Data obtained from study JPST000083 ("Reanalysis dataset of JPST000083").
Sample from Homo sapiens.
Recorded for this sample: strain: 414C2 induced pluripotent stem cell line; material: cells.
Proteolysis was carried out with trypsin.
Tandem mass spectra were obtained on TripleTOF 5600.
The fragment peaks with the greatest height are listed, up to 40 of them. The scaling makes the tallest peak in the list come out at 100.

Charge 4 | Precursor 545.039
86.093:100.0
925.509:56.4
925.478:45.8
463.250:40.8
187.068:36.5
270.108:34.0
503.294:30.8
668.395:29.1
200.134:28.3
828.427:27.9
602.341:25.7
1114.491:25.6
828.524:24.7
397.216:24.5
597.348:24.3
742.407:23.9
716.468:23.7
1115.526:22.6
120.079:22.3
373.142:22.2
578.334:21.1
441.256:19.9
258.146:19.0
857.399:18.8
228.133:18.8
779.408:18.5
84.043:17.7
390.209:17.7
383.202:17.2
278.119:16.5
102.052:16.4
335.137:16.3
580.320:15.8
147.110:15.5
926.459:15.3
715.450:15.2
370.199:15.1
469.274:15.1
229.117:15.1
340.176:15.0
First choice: NIIQQAIDAGEVPSYNAFVK
Confidence: 90%
Modified residues: none
Calculated mass: 2176.1164 Da
Cleavages seen: 6 of 19
Source protein: DnaJ homolog subfamily C member 9 (DNAJC9, Q8WXX5)
Position in protein: 161-180
Taxon: Homo sapiens
Fragment assignments:
86.093:100.0 ?
925.509:56.4 ?
925.478:45.8 y(8)
463.250:40.8 y(8)²⁺
187.068:36.5 ?
270.108:34.0 ?
503.294:30.8 ?
668.395:29.1 ?
200.134:28.3 ?
828.427:27.9 y(7)
602.341:25.7 ?
1114.491:25.6 ?
828.524:24.7 ?
397.216:24.5 ?
597.348:24.3 ?
742.407:23.9 ?
716.468:23.7 ?
1115.526:22.6 ?
120.079:22.3 immonium F
373.142:22.2 ?
578.334:21.1 y(5)
441.256:19.9 ?
258.146:19.0 ?
857.399:18.8 ?
228.133:18.8 b(2)
779.408:18.5 ?
84.043:17.7 immonium E-H2O
390.209:17.7 ?
383.202:17.2 ?
278.119:16.5 ?
102.052:16.4 ?
335.137:16.3 ?
580.320:15.8 b(5)-NH3
147.110:15.5 y(1)
926.459:15.3 ?
715.450:15.2 ?
370.199:15.1 ?
469.274:15.1 b(4)
229.117:15.1 ?
340.176:15.0 ?